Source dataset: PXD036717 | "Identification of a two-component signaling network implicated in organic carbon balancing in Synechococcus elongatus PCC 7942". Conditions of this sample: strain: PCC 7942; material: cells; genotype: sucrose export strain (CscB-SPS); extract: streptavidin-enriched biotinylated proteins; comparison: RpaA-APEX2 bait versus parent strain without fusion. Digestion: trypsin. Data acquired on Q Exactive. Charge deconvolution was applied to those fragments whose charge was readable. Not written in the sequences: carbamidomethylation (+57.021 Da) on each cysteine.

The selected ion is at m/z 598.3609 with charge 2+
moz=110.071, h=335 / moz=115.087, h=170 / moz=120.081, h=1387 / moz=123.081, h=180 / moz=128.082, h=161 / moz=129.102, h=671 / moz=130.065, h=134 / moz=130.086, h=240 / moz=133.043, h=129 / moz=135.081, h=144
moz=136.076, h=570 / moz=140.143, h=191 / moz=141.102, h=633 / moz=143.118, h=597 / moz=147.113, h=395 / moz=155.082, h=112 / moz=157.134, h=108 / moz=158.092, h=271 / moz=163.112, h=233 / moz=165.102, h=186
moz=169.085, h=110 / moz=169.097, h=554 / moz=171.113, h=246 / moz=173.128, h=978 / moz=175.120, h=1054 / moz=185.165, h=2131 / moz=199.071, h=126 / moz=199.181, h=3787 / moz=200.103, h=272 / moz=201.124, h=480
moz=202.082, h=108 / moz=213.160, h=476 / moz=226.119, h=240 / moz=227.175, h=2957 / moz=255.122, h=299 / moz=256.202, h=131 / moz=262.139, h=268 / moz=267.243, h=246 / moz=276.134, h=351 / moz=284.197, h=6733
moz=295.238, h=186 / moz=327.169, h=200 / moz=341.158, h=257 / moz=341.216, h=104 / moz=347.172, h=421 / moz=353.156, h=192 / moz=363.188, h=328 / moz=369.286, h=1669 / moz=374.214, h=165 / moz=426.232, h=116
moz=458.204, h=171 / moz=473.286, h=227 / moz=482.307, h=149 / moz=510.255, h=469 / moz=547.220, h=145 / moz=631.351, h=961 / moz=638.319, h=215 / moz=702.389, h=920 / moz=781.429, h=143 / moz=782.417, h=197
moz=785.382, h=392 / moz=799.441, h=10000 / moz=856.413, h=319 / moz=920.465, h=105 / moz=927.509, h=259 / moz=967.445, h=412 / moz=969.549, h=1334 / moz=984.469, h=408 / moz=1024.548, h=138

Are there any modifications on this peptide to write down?
No, nothing to report.

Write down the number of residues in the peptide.
12 residues in total.

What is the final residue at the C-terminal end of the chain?
R = arginine.

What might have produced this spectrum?
LLGLPAGTVAQR
How sure: near certain
Alternative assignments: nothing close

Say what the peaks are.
[(141.102, "internal PA-CO"), (143.118, "internal LG-CO"), (158.092, "y1-NH3"), (169.097, "internal PA"), (171.113, "internal LG"), (173.128, "internal TV-CO"), (175.120, "y1"), (199.181, "a2"), (200.103, "internal AQ"), (201.124, "internal TV"), (226.119, "internal PAG"), (227.175, "b2"), (256.202, "a3"), (284.197, "b3"), (327.169, "internal PAGT"), (374.214, "y3"), (426.232, "internal PAGTV"), (473.286, "y4"), (631.351, "y6"), (702.389, "y7"), (781.429, "y8-H2O"), (782.417, "y8-NH3"), (799.441, "y8"), (969.549, "y10")]

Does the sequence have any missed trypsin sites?
None were missed.